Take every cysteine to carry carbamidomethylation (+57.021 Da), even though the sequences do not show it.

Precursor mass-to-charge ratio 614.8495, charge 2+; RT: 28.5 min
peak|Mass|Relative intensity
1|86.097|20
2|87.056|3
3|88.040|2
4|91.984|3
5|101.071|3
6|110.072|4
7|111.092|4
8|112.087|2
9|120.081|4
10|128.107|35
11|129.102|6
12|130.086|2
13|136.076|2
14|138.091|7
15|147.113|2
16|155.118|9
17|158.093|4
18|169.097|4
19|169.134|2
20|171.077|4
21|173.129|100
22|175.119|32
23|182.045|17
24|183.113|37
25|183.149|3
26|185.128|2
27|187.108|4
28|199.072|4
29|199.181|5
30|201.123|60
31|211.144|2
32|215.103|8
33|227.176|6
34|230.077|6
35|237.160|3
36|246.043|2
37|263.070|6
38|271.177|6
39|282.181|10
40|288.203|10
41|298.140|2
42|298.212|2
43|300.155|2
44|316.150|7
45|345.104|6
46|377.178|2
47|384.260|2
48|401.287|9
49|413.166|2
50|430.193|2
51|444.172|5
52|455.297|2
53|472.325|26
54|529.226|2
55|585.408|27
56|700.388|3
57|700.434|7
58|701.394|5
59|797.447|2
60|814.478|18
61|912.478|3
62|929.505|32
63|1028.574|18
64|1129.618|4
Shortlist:
1) VTVDNDIALLR (confidence 99%)
Calculated monoisotopic mass: 1227.6823 Da | Mass error: +1.7 ppm | Explained intensity: 78% | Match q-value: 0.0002 | Neutral mass: 1227.684 Da | Stretches of unproven order: none
Fragment matches:
86.097 → imm(L/I)
87.056 → imm(N)
88.040 → imm(D)
112.087 → imm(R-NH3)
158.093 → y1-NH3
173.129 → a2
175.119 → y1
183.113 → b2-H2O
185.128 → internal IA
187.108 → internal VD-CO
199.181 → internal LL-CO
201.123 → b2
215.103 → internal VD
227.176 → internal LL
230.077 → internal DN
271.177 → y2-NH3
282.181 → b3-H2O
288.203 → y2
298.140 → internal TVD-H2O
298.212 → internal IAL
300.155 → internal DIA
316.150 → internal TVD
345.104 → internal DND
384.260 → y3-NH3
401.287 → y3
430.193 → internal TVDN
444.172 → internal VDND
455.297 → y4-NH3
472.325 → y4
585.408 → y5
700.434 → y6
797.447 → y7-NH3
814.478 → y7
912.478 → y8-NH3
929.505 → y8
1028.574 → y9
1129.618 → y10

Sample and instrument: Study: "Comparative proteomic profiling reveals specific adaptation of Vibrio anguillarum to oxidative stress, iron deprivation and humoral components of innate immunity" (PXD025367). Recorded for this sample: organism: Vibrio anguillarum. Peptides were generated by digestion with trypsin. Setup: Q Exactive, HCD.